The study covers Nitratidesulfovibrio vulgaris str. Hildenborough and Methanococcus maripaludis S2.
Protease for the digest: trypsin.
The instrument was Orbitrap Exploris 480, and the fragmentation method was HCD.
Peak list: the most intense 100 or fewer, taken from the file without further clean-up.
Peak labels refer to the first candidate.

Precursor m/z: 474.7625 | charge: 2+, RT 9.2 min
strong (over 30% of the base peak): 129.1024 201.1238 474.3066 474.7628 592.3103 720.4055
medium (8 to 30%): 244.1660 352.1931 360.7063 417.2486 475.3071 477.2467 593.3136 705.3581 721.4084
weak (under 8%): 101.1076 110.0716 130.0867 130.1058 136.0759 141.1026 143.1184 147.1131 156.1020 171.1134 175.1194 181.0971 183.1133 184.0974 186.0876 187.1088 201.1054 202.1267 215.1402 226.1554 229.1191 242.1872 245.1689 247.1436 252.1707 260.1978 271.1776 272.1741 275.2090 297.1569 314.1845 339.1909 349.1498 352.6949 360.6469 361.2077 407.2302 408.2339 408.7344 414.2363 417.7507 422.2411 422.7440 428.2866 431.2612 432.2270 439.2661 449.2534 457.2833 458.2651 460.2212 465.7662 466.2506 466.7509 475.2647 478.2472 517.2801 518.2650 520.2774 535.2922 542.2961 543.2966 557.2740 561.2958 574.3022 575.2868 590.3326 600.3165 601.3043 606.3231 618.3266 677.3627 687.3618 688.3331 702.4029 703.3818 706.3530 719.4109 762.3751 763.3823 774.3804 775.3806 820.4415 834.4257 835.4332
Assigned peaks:
ion	m/z
y1 +K	147.11
y2 +P	244.17
y3 +Y	407.23
y4 +Q	535.29
y5 +G	592.31
y6 +K	720.41
y6++	360.71
y7++ +I	417.25
b2 +DI	229.12
b4 +KG	414.24
b5 +Q	542.30
b6 +Y	705.36
y1-H2O	129.10
y1-NH3	130.09
y2-H2O	226.16
y4-H2O	517.28
y4-NH3	518.27
y5-NH3	575.29
y6-NH3	703.38
y6-NH3++	352.19
b6-NH3	688.33
a2	201.12
a6	677.36
parent-NH3++	466.25
parent++	474.76
int. GQ	186.09
int. IK	242.19
int. KGQ	314.18
int. GQY	349.15
int. KGQY	477.25
Imm-K	101.11
Imm-Y	136.08
y1-H2O isotope	130.11
a2 isotope	202.13
y2 isotope	245.17
y6-NH3++ isotope	352.69
y6++ isotope	361.21
y3 isotope	408.23
y7++ isotope	417.75
parent-NH3++ isotope	466.75
parent++ isotope	475.26
int. KGQY isotope	478.25
b5 isotope	543.30
y5 isotope	593.31
y6 isotope	721.41
Top candidate: DIKGQYPK, probability 99%
Elemental formula: C43H69N11O13; Monoisotopic mass: 947.5076 Da; Precursor mass error: +3.0 ppm; Matched intensity: 70%; Bond coverage: 7 of 7; Source protein: UDP-N-acetyl-D-mannosamine dehydrogenase (MMP0353, Q6M0B8); Protein positions: 168-175; Observed mass: 947.510 Da; Stretches of unproven order: none